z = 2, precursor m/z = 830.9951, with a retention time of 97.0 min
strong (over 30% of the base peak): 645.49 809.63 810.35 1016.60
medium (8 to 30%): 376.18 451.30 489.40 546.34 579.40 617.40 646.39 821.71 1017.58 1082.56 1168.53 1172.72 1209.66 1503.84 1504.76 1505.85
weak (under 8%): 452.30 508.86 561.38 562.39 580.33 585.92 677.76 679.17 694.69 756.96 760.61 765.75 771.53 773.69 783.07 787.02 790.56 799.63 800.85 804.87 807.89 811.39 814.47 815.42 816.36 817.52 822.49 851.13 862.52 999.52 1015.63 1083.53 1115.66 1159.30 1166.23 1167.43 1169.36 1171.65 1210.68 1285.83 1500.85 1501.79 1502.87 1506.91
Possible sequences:
#1 [TMTpro]-AIGVPGPADQK[TMTpro] | high
PTMs: a TMTpro tag on the N-terminus and a TMTpro tag on K11
Chemical formula: C62[13C]14H127N15[15N]4O21
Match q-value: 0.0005
From protein: Centrosome-associated protein ALMS1 (ALMS1, Q8TCU4)
Organism: Homo sapiens
Measured neutral mass: 1659.976 Da
Fragment assignments: b1 (376.18); y1 (451.30); y1 M+1 (452.30); b2 (489.40); y7^2 (508.86); b3 (546.34); y2-18 (561.38); y2-17 (562.39); y2 (579.40); y2 M+1 (580.33); a4 (617.40); b4 (645.49); b4 M+1 (646.39); a6 (771.53); b6 (799.63); y5 (862.52); y7-17 (999.52); y7 (1016.60); y7 M+1 (1017.58); b9 (1082.56); b9 M+1 (1083.53); y8 (1115.66); y9 (1172.72); b10 (1210.68); y10 (1285.83)

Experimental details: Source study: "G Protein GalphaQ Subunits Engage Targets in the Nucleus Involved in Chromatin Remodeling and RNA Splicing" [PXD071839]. Species of origin: Homo sapiens. Proteolysis: trypsin. Mass spectrometer Orbitrap Fusion, fragmentation CID. Fragment masses are of low resolution, good to about 0.5 m/z.